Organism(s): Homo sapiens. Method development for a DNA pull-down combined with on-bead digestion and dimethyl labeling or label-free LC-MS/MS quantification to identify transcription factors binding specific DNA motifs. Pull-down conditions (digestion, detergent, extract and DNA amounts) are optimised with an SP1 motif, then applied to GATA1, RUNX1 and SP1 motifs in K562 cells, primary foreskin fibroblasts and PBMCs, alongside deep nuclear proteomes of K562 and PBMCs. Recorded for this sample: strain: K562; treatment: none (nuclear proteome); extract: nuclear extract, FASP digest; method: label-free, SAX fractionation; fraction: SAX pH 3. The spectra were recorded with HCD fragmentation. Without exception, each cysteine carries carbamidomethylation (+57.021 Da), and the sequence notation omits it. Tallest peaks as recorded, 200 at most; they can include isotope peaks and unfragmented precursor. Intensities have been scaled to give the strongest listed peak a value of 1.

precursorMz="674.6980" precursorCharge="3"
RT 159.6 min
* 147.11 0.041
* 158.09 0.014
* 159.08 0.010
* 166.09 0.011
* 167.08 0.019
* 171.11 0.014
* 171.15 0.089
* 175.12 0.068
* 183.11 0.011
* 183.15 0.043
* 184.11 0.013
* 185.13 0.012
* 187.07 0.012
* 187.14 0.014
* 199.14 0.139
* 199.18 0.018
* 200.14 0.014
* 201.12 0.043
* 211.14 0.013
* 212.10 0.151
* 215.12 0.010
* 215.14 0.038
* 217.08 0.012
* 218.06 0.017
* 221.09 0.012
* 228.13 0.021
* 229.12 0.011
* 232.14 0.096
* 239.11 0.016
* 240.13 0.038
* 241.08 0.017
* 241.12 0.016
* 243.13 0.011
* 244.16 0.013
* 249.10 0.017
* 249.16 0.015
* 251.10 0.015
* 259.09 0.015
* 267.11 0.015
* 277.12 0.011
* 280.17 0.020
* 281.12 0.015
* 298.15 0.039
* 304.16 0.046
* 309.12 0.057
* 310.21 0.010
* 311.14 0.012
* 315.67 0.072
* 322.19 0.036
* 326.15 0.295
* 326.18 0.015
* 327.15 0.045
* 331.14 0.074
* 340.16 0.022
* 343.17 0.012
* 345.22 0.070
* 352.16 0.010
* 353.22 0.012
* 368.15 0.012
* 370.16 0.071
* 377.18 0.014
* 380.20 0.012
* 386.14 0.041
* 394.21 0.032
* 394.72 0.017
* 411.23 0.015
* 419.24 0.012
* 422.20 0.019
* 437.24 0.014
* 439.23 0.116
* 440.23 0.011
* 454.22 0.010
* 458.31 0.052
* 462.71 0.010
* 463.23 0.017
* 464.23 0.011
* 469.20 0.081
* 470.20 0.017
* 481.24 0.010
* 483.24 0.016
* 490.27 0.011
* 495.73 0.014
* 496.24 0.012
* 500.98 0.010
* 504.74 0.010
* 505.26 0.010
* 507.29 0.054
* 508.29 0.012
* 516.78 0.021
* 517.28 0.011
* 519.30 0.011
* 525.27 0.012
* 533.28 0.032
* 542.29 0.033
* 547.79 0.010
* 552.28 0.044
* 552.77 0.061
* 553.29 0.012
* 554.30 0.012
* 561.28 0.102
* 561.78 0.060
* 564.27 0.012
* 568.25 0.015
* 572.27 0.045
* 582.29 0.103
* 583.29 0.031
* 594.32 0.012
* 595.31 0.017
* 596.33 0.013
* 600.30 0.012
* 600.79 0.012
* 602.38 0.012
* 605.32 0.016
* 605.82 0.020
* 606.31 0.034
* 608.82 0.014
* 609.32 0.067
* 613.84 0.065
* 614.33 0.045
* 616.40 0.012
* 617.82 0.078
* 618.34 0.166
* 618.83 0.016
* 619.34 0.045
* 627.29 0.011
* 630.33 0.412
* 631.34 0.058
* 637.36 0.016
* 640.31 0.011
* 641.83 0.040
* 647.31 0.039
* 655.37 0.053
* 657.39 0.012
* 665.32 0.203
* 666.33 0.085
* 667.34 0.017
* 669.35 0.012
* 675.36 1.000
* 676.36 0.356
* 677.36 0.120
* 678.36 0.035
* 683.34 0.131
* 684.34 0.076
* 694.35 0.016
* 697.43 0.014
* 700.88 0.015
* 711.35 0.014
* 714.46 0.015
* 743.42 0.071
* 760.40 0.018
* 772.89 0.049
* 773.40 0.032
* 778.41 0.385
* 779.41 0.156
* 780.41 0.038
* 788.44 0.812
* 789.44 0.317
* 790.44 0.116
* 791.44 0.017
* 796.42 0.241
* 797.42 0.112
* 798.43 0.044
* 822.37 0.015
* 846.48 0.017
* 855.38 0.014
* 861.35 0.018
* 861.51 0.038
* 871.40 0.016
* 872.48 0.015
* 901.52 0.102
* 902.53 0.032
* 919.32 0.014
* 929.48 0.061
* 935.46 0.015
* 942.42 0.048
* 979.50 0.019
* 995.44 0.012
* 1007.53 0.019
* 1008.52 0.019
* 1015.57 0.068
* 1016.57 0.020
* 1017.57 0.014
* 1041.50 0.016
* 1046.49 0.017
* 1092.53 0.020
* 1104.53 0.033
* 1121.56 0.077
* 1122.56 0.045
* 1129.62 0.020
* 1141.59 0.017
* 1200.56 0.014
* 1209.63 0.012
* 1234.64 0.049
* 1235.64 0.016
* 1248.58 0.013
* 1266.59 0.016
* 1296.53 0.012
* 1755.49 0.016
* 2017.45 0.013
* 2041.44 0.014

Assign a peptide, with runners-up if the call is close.
TTHELTIPNNLIGCIIGR [almost certain]

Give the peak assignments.
  175.12 y1
  232.14 y2
  345.22 y3
  458.31 y4
  618.34 y5
  788.44 y7
  394.72 y7²⁺
  901.52 y8
  1015.57 y9
  1129.62 y10
  613.84 y11²⁺
  340.16 b3
  469.20 b4
  582.29 b5
  683.34 b6
  796.42 b7
  1007.53 b9
  1121.56 b10
  561.28 b10²⁺
  1234.64 b11
  617.82 b11²⁺
  158.09 y1-NH3
  215.12 y2-NH3
  1209.63 y11-NH3
  605.32 y11-NH3²⁺
  564.27 b5-H2O
  665.32 b6-H2O
  778.41 b7-H2O
  1104.53 b10-NH3
  552.28 b10-H2O²⁺
  552.77 b10-NH3²⁺
  608.82 b11-H2O²⁺
  609.32 b11-NH3²⁺
  694.35 b13-NH3²⁺
  171.11 int(IG)
  183.15 int(IP-CO)
  184.11 int(PN-CO)
  187.14 int(LT-CO)
  200.14 int(NL-CO)
  211.14 int(IP)
  212.10 int(PN)
  215.14 int(LT)
  218.06 int(GC)
  228.13 int(NL)
  239.11 int(TH)
  243.13 int(EL)
  249.10 int(HE-H2O)
  267.11 int(HE)
  326.15 int(PNN)
  331.14 int(IGC)
  368.15 int(THE)
  380.20 int(HEL)
  439.23 int(IPNN)
  481.24 int(THEL)
  327.15 int(PNN) isotope
  440.23 int(IPNN) isotope
  470.20 b4 isotope
  583.29 b5 isotope
  605.82 y11-NH3²⁺ isotope
  614.33 y11²⁺ isotope
  619.34 y5 isotope
  666.33 b6-H2O isotope
  684.34 b6 isotope
  779.41 b7-H2O isotope
  780.41 b7-H2O 2nd isotope
  789.44 y7 isotope
  790.44 y7 2nd isotope
  791.44 y7 3rd isotope
  797.42 b7 isotope
  798.43 b7 2nd isotope
  902.53 y8 isotope
  1016.57 y9 isotope
  1017.57 y9 2nd isotope
  1122.56 b10 isotope
  1235.64 b11 isotope

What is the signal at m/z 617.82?
Ion: b11²⁺. m/z: 617.82. Corresponds to the first 11 residues (TTHELTIPNNL), charge 2+.

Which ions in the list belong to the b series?
b3, b4, b5, b6, b7, b9, b10 and b11.

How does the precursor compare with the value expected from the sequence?
Using the theoretical m/z of 674.6982, one obtains an error of -0.3 ppm.

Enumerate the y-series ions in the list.
y1, y2, y3, y4, y5, y7, y8, y9, y10 and y11.